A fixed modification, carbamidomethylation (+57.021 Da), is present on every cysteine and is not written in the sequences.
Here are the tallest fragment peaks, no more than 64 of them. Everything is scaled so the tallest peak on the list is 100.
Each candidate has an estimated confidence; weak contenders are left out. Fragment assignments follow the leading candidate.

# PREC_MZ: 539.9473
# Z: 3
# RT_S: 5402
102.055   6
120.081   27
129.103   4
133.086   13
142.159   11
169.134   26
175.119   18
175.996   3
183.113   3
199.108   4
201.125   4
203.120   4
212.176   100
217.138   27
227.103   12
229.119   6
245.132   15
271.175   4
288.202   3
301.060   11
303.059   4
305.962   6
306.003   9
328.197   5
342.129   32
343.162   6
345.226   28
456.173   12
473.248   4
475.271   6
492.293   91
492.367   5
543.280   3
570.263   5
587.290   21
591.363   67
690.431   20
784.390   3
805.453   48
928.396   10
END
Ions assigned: 175.119 = y1 | 288.202 = y2 | 345.226 = y3 | 492.293 = y4 | 591.363 = y5 | 690.431 = y6 | 805.453 = y7 | 245.132 = b2 | 473.248 = b4 | 587.290 = b5 | 928.396 = b8 | 271.175 = y2-17 | 328.197 = y3-17 | 475.271 = y4-17 | 570.263 = b5-17 | 217.138 = a2 | 199.108 = internal PE-28 | 201.125 = internal VE-28 | 227.103 = internal PE | 229.119 = internal VE | 342.129 = internal PED | 343.162 = internal VEN | 456.173 = internal NPED | 102.055 = Imm-E | 120.081 = Imm-F
Peptide call: LMVENPEDVVFGLR
Estimated confidence: 99%
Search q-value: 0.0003
Protein match: Ion-translocating oxidoreductase complex subunit C (rnfC, Q18AZ5)
Measured neutral mass: 1616.820 Da
Residues whose order the peaks leave open: L1-M2, V3-E4, P6-E7

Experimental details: Organism: Clostridioides difficile 630. Sample details: strain: 630; material: spores; extract: total spore proteins, urea 8 M. The digest was prepared with trypsin. The instrument in this experiment was Q Exactive HF; ions were fragmented by HCD.